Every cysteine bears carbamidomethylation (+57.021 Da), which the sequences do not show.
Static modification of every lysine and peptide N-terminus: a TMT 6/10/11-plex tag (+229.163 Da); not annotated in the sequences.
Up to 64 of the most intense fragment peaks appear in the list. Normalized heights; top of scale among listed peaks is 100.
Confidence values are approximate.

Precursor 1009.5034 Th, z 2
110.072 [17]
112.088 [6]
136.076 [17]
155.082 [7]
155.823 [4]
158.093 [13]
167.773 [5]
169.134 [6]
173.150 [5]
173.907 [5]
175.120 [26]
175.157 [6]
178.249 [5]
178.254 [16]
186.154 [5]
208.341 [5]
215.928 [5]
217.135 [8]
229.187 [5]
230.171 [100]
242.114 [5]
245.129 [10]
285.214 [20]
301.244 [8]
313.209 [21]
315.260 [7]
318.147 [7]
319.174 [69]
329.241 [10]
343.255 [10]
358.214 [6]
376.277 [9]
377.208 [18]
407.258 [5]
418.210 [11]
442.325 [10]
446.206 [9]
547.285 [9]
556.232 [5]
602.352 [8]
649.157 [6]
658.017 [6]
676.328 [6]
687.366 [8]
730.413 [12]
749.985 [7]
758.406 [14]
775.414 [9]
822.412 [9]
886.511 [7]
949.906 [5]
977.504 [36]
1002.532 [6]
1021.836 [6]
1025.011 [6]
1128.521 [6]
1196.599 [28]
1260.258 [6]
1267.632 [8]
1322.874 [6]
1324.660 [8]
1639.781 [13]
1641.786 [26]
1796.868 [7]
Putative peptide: M(ox)PGYGAPFIYELDGSR, very high, 99%
Calculated mass: 2016.9818 Da
Share of listed intensity explained: 55%
Protein match: Glycine betaine methyltransferase (mtgB, Q24SP7)
Species: Desulfitobacterium hafniense
Precursor neutral mass: 2016.992 Da
Specificity: one end was not made by the enzyme
Residues the ladder does not order: P2-Y4, P7-Y10, L12-D13, G14-S15
Fragment annotation: 175.120 (y1+) | 319.174 (y3+) | 547.285 (y5+) | 676.328 (y6+) | 1196.599 (y10+) | 1267.632 (y11+) | 1324.660 (y12+) | 1641.786 (y15+) | 377.208 (b1+) | 822.412 (b6+) | 158.093 (y1-NH3+) | 687.366 (b5-CH4SO+) | 758.406 (b6-CH4SO+) | 1002.532 (b8-CH4SO+) | 977.504 (p-CH4SO++) | 318.147 (int. PGY) | 358.214 (int. PFI) | 446.206 (int. PGYGA) | 112.088 (immonium R-NH3) | 136.076 (immonium Y) | 230.171 (intact tag)

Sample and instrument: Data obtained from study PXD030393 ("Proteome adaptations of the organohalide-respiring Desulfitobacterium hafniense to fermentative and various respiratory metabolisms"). This sample is of Desulfitobacterium hafniense DCB-2 origin. Cleaved with trypsin. MS instrument: Orbitrap Fusion Lumos | fragmentation: HCD.